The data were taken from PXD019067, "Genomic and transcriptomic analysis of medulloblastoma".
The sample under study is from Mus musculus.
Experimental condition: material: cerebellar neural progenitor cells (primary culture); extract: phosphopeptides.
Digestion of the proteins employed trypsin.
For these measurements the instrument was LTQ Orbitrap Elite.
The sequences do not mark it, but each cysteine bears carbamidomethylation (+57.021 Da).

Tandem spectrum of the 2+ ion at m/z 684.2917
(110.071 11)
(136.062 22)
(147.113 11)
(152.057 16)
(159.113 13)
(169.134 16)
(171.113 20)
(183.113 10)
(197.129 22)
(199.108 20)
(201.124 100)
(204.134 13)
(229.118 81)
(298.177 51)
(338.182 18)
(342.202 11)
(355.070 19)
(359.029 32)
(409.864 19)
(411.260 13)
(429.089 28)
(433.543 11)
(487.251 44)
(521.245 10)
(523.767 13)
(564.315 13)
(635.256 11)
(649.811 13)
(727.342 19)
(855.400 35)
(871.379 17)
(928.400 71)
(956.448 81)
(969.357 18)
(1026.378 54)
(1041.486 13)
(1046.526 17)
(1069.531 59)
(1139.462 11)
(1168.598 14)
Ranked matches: {"DLLGGEES[Phospho]PGEGK": "99%"}
Formula: C53H87N14O26P | Precursor mass error: +2.6 ppm | Intensity explained: 44% | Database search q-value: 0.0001 | From protein: Cerebellar degeneration-related protein 2-like (Cdr2l, A2A6T1) | Location: 400-412 | Observed mass: 1366.569 Da | Order not fixed by the main ion series: D1-L2, G5-S8, P9-E11
Assignments: 147.113 -> y1, 171.113 -> internal LG, 201.124 -> a2, 204.134 -> y2, 229.118 -> b2, 342.202 -> b3, 487.251 -> y5, 521.245 -> y11-H3PO4^2+, 871.379 -> y9-H3PO4, 928.400 -> y10-H3PO4, 969.357 -> y9, 1026.378 -> y10, 1041.486 -> y11-H3PO4, 1139.462 -> y11